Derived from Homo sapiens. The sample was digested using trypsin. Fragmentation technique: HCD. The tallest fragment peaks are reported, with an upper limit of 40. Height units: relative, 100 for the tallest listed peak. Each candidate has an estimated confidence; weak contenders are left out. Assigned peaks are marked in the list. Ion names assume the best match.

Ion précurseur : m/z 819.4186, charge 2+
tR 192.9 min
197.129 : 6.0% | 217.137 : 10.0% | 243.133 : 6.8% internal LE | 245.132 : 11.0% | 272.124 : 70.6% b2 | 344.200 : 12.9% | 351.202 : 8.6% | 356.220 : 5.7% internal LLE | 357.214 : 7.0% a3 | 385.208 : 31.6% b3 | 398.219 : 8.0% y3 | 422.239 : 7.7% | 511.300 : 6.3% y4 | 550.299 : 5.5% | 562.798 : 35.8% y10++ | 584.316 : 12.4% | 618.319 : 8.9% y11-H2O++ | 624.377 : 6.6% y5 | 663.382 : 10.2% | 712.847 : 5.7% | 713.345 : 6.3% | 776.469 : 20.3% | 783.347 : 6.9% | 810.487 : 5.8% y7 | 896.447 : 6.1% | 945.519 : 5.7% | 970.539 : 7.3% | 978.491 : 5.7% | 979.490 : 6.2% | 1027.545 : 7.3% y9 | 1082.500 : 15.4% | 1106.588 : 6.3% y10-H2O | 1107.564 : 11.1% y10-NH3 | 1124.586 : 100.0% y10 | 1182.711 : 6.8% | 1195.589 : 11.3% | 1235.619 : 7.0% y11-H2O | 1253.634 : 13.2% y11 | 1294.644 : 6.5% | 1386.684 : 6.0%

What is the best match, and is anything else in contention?
[+43.0058]-DLLEPGC[+57.0215]SVLLNHK, 0.99

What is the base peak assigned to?
At m/z 1124.586: y10, corresponding to the last 10 residues (PGCSVLLNHK), charge 1+.